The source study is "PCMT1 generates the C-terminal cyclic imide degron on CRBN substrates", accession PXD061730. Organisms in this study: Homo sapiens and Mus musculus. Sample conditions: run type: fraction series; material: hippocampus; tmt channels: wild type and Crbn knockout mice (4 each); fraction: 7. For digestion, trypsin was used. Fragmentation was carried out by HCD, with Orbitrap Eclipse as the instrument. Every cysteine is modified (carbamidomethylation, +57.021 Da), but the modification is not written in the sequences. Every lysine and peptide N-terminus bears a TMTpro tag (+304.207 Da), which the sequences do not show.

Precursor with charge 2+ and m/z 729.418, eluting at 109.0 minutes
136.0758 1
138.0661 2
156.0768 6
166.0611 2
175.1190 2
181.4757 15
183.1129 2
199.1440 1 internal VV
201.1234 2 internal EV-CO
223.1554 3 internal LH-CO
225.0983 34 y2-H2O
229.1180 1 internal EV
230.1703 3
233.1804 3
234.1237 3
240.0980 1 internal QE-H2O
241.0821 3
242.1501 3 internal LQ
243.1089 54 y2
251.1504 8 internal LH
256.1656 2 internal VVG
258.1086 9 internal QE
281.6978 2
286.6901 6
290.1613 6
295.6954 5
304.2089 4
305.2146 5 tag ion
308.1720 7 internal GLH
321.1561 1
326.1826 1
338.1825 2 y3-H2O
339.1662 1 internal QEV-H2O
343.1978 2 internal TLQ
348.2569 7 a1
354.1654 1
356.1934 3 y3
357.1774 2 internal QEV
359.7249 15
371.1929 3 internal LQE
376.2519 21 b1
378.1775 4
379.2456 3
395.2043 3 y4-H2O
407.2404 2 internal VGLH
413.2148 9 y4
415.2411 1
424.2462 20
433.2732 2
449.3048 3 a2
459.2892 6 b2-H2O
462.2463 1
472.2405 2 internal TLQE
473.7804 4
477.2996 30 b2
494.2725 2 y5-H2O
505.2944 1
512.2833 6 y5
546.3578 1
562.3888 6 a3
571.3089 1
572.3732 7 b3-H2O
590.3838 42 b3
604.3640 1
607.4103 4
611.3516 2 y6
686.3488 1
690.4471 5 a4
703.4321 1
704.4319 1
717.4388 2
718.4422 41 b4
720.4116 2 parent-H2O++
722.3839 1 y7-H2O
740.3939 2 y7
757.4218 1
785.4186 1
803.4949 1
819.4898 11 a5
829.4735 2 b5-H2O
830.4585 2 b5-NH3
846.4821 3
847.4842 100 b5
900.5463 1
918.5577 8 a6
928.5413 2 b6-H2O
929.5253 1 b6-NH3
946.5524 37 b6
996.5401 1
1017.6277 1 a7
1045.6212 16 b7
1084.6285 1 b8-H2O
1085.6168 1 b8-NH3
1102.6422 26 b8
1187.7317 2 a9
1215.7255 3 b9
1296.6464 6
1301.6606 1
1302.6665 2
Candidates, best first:
1) ATLQEVVGLHS (prob. 99%)
Modified residues: only the fixed ones; Chemical formula: C58[13C]7H109N15[15N]2O20; Calculated mass: 1456.8210 Da; Explained intensity: 79%